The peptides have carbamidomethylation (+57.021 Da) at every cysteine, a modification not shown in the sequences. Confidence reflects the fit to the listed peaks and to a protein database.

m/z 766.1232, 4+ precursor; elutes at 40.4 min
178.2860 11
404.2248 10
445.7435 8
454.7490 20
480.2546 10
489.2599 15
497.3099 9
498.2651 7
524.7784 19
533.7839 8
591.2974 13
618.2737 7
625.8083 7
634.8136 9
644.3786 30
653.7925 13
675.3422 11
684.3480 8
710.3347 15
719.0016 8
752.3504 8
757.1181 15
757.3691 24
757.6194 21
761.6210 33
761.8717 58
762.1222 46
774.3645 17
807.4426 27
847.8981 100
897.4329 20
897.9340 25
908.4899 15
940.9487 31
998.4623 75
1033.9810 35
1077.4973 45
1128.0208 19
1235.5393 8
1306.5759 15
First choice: TGKPIFYTSADSVFQIACHEETFGLDK
Probability: 0.99
Competing matches: none in contention
Chemical formula: C138H205N33O44S | Monoisotopic mass: 3060.4539 Da | Intensity explained: 90% | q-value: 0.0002 | From protein: Phosphopentomutase (deoB, P0A6K8) | Position in protein: 163-189 | Taxon: Escherichia coli
Peak identities:
178.2860 11 ?
404.2248 10 b7^2+
445.7435 8 b8-18^2+
454.7490 20 b8^2+
480.2546 10 ?
489.2599 15 b9-18^2+
497.3099 9 b5
498.2651 7 b9^2+
524.7784 19 b10-18^2+
533.7839 8 b10^2+
591.2974 13 b11^2+
618.2737 7 y10^2+
625.8083 7 b12-18^2+
634.8136 9 b12^2+
644.3786 30 b6
653.7925 13 y11^2+
675.3422 11 b13-18^2+
684.3480 8 b13^2+
710.3347 15 y12^2+
719.0016 8 ?
752.3504 8 y20^3+
757.1181 15 ?
757.3691 24 ?
757.6194 21 ?
761.6210 33 precursor-18^4+
761.8717 58 precursor-17^4+
762.1222 46 precursor-17^4+ iso1
774.3645 17 y13^2+
807.4426 27 b7
847.8981 100 y14^2+
897.4329 20 y15^2+
897.9340 25 y15^2+ iso1
908.4899 15 b8
940.9487 31 y16^2+
998.4623 75 y17^2+
1033.9810 35 y18^2+
1077.4973 45 y19^2+
1128.0208 19 y20^2+
1235.5393 8 y10
1306.5759 15 y11

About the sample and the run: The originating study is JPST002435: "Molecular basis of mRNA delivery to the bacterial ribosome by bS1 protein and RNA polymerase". The sample comes from Escherichia coli. Sample conditions: fraction: peptide SEC fraction 6. Proteolytic enzyme: trypsin. MS2 spectra: HCD, acquired on Orbitrap Fusion Lumos.